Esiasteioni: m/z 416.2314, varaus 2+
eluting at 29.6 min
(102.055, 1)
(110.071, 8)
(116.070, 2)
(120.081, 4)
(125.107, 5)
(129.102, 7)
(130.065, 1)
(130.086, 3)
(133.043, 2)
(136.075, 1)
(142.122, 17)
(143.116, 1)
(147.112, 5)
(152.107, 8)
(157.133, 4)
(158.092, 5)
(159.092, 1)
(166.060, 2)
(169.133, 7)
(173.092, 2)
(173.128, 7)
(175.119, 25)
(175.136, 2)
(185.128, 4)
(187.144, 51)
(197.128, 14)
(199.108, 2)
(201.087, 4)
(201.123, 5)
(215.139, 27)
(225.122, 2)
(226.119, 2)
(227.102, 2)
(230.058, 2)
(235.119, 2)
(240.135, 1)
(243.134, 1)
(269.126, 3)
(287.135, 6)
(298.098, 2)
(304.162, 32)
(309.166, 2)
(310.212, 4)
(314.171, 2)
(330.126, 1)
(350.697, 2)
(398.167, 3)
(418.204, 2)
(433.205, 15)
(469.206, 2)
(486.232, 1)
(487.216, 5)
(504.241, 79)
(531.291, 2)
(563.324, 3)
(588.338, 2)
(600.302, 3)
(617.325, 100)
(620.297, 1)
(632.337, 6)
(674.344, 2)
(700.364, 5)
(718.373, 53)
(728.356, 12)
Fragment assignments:
175.119 y1
304.162 y2
433.205 y3
504.241 y4
617.325 y5
309.166 y5++
718.373 y6
215.139 b2
158.092 y1-NH3
287.135 y2-NH3
486.232 y4-H2O
487.216 y4-NH3
600.302 y5-NH3
700.364 y6-H2O
197.128 b2-H2O
310.212 b3-H2O
187.144 a2
157.133 int. IA-CO
173.092 int. AE-CO
185.128 int. IA
201.087 int. AE
314.171 int. IAE
330.126 int. AEE
102.055 imm. E
Call: LTIAEER
Confidence: very strong, 98%
Calculated monoisotopic mass: 830.4498 Da
Precursor error: -1.8 ppm
Share of listed intensity explained: 76%
Cleavages seen: 6 of 6
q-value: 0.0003
Observed mass: 830.448 Da
Stretches of unproven order: none

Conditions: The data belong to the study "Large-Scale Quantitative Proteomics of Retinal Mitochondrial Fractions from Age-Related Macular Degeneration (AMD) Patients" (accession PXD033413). The sample under study is from Homo sapiens. Recorded for this sample: material: retinal pigment epithelium, organelle-enriched fraction; clinical group: early AMD (Minnesota Grading System stage 2). Proteins were cut into peptides with trypsin. What were the spectra measured on? Orbitrap Fusion Lumos.